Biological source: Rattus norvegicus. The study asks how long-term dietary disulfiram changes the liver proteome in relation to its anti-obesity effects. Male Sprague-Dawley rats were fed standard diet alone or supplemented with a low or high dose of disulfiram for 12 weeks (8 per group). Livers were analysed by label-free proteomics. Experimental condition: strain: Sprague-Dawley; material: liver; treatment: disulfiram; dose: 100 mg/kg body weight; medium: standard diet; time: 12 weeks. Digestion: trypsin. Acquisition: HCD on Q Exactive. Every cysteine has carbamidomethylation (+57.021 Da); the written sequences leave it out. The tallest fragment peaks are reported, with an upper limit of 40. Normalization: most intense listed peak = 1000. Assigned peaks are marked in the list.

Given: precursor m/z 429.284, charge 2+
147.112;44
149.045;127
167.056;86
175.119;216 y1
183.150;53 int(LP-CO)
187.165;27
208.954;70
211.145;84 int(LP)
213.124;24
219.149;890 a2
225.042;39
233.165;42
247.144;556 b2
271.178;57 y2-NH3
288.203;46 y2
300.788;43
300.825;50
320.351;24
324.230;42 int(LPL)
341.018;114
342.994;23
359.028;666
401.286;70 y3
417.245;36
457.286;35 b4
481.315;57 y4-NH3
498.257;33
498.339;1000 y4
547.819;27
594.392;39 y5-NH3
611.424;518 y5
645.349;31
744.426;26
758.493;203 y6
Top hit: VFLPLLR
Match probability: 99%
Close rivals: nothing close
Modifications: none; Molecular formula: C43H72N10O8; Calculated mass: 856.5535 Da; Intensity explained: 72%; Backbone bonds with an ion: 6 of 6; Protein match: Estradiol 17-beta-dehydrogenase 2 (Hsd17b2, Q62730); Protein positions: 203-209; Measured neutral mass: 856.553 Da